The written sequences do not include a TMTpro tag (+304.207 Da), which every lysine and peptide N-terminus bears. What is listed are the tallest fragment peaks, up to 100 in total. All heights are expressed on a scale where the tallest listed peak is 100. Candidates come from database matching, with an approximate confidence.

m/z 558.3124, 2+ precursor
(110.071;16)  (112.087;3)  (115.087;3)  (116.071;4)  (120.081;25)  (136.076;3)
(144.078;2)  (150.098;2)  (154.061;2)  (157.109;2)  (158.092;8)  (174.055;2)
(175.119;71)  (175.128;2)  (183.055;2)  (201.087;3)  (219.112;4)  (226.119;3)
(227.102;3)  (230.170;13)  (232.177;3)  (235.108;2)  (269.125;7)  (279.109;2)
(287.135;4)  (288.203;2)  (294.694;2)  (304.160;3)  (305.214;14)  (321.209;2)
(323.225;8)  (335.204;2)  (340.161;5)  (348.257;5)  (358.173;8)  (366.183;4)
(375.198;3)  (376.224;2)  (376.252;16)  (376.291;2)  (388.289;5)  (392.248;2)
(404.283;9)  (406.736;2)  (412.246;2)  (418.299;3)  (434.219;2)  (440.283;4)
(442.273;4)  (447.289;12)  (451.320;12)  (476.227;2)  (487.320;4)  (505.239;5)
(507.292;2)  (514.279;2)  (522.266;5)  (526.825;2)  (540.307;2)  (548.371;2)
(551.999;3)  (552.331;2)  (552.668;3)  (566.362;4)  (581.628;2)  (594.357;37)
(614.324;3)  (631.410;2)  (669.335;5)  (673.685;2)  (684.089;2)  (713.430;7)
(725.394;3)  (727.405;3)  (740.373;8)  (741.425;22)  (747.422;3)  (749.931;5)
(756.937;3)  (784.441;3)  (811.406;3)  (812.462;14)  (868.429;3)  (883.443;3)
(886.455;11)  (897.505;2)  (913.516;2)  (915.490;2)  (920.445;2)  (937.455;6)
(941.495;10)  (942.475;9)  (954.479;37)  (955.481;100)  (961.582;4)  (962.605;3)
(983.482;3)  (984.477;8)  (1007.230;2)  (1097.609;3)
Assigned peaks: imm. R-NH3 at 112.087, imm. F at 120.081, y(1)-H2O at 157.109, y(1)-NH3 at 158.092, y(1) at 175.119, y(2)-NH3 at 287.135, y(2) at 304.160, whole tag at 305.214, a(1) at 348.257, y(3)-NH3 at 358.173, internal AFF at 366.183, y(3) at 375.198, b(1) at 376.252, b(2) at 447.289, y(4)-NH3 at 505.239, y(4) at 522.266, a(3) at 566.362, b(3) at 594.357, y(5) at 669.335, a(4) at 713.430, y(6) at 740.373, b(4) at 741.425, b(5) at 812.462
Peptide matches:
1. AAFFAER (0.99)
Formula: C46[13C]7H79N11[15N]2O13; Calculated monoisotopic mass: 1114.6096 Da; Bond coverage: 6 of 6; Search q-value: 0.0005; From protein: Lipopolysaccharide-responsive and beige-like anchor protein (Lrba, Q9ESE1); Protein positions: 2274-2280; Protein's organism: Mus musculus; Observed mass: 1114.610 Da; Stretches of unproven order: none

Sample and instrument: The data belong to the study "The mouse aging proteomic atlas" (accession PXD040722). Biological source: Mus musculus. Recorded for this sample: strain: C57BL/6J; genotype: wild type; mixed in run: ages 6, 15, 24 and 30 months. Cleavage enzyme: trypsin. MS/MS acquired on Orbitrap Fusion Lumos.